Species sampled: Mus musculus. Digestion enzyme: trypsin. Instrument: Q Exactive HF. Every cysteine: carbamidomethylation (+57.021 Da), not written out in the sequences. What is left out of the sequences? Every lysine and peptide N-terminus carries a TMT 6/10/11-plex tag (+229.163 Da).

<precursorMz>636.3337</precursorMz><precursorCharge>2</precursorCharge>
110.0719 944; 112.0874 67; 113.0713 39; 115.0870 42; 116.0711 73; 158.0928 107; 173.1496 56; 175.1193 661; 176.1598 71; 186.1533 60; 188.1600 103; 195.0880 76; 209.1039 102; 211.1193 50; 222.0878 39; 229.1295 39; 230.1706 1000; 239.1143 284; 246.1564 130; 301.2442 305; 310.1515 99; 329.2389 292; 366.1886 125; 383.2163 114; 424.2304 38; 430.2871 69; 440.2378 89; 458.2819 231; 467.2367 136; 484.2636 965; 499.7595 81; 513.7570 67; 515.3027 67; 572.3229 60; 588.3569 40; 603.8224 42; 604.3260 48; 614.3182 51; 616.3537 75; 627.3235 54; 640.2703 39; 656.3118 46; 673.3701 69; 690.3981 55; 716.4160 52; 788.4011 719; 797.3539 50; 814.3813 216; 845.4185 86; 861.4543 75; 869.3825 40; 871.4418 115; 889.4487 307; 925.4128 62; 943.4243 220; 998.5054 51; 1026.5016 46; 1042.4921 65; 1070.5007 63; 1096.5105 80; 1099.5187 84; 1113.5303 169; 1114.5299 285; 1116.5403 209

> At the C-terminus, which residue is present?
Arginine, R.

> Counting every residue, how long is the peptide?
Residues: 10.

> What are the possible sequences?
  VEGTGDTHAR, 99%

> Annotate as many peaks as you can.
110.07 is Imm-H; 112.09 is Imm-R-NH3; 158.09 is y_1-NH3; 175.12 is y_1; 209.10 is internal-HA; 211.12 is internal-TH-CO; 229.13 is y_2-NH3; 230.17 is tag ion; 239.11 is internal-TH; 246.16 is y_2; 301.24 is a_1; 310.15 is internal-THA; 329.24 is b_1; 366.19 is y_3-NH3; 383.22 is y_3; 430.29 is a_2; 458.28 is b_2; 467.24 is y_4-NH3; 484.26 is y_4; 513.76 is b_8(2+); 515.30 is b_3; 588.36 is a_4; 616.35 is b_4; 627.32 is parent-H2O(2+); 656.31 is y_6; 673.37 is b_5; 788.40 is b_6; 797.35 is y_8-NH3; 814.38 is y_8; 861.45 is a_7; 871.44 is b_7-H2O; 889.45 is b_7; 925.41 is y_9-H2O; 943.42 is y_9; 998.51 is a_8; 1026.50 is b_8